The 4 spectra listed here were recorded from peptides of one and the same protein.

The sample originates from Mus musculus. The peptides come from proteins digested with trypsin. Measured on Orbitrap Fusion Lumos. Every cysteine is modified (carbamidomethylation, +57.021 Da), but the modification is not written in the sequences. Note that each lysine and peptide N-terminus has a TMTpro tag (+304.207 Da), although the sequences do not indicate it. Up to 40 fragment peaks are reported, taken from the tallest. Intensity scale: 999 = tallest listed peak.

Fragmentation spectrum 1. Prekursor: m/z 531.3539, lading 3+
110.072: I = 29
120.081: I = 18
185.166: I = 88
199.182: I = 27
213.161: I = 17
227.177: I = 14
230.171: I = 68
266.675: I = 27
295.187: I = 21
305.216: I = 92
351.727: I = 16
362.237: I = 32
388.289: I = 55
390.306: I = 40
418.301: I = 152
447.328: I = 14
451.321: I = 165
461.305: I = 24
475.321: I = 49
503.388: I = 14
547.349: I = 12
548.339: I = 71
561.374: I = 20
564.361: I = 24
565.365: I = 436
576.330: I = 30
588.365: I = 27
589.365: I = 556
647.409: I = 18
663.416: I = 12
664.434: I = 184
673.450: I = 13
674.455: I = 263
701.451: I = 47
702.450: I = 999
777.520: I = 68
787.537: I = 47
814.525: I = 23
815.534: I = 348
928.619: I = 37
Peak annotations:
185.17: int(LV-CO)
199.18: int(LI-CO)
213.16: int(LV)
227.18: int(LI)
305.22: intact tag
362.24: b1
447.33: a2
451.32: y1
475.32: b2
548.34: y2-NH3
561.37: a4
565.37: y2
589.37: b4
647.41: y3-NH3
664.43: y3
674.46: a5
702.45: b5
777.52: y4
787.54: a6
815.53: b6
928.62: b7
Ranking:
* GLGGLILVNK (99%)

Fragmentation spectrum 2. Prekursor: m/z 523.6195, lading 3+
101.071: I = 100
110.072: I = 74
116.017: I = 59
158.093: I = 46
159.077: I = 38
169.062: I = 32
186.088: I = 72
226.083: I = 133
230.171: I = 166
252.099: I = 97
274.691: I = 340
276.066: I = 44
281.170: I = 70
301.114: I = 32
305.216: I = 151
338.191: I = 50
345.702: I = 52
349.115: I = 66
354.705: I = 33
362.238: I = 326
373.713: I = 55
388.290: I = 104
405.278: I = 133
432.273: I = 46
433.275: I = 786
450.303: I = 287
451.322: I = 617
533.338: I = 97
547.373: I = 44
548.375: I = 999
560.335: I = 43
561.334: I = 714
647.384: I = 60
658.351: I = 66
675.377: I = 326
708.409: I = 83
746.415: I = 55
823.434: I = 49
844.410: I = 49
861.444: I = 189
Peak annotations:
101.07: imm. Q
158.09: int(NA-CO)
186.09: int(NA)
274.69: y2 2+
276.07: int(DC)
301.11: int(NAD)
305.22: intact tag
354.71: y3 2+
362.24: b1
405.28: a2
433.28: b2
451.32: y1
533.34: a3
548.38: y2
561.33: b3
647.38: a4
658.35: b4-NH3
675.38: b4
708.41: y3
746.42: b5
823.43: y4
844.41: b6-NH3
861.44: b6
Ranking:
* GAQNADCPK (99%)

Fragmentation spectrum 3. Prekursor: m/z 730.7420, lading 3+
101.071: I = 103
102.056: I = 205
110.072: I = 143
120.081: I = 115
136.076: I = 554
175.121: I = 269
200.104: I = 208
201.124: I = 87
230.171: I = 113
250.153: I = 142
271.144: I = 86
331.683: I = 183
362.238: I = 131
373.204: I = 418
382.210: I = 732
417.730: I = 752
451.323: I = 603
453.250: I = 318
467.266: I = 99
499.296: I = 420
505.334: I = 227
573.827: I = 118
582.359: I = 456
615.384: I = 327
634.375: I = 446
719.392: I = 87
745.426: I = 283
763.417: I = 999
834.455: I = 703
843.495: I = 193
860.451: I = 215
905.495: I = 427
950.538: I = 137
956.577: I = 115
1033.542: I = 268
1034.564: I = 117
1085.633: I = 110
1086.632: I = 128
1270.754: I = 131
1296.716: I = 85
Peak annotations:
101.07: imm. Q
102.06: imm. E
136.08: imm. Y
200.10: int(AQ)
451.32: y1
505.33: b2
582.36: y2
634.38: b3
745.43: y3
763.42: b4
834.46: b5
860.45: y4
905.50: b6
1033.54: b7
Ranking:
* TVEEAAQLALDYMK (99%)

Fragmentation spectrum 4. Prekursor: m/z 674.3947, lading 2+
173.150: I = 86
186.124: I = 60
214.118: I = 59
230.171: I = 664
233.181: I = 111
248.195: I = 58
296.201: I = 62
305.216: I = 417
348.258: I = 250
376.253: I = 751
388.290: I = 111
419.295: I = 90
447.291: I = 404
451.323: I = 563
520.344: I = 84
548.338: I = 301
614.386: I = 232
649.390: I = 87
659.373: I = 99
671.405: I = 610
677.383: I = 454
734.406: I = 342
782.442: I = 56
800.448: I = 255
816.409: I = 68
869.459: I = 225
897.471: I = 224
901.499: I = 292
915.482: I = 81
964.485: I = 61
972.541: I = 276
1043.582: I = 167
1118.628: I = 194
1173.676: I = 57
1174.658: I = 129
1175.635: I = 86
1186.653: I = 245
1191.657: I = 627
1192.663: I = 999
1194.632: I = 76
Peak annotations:
305.22: intact tag
348.26: a1
376.25: b1
419.30: a2
447.29: b2
451.32: y1
520.34: a3
548.34: b3
614.39: y2
649.39: a4
659.37: b4-H2O
671.41: y3
677.38: b4
734.41: b5
782.44: y4-H2O
800.45: y4
897.47: b6
901.50: y5
972.54: y6
Ranking:
* AATEGYK (99%)

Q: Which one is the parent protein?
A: Isoaspartyl peptidase/L-asparaginase (Asrgl1, Q8C0M9).

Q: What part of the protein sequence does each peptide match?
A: AATEGYK (47-53), GAQNADCPK (173-181), TVEEAAQLALDYMK (260-273), GLGGLILVNK (278-287).

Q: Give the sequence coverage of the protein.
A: Together they cover 40 out of 326 residues (12%).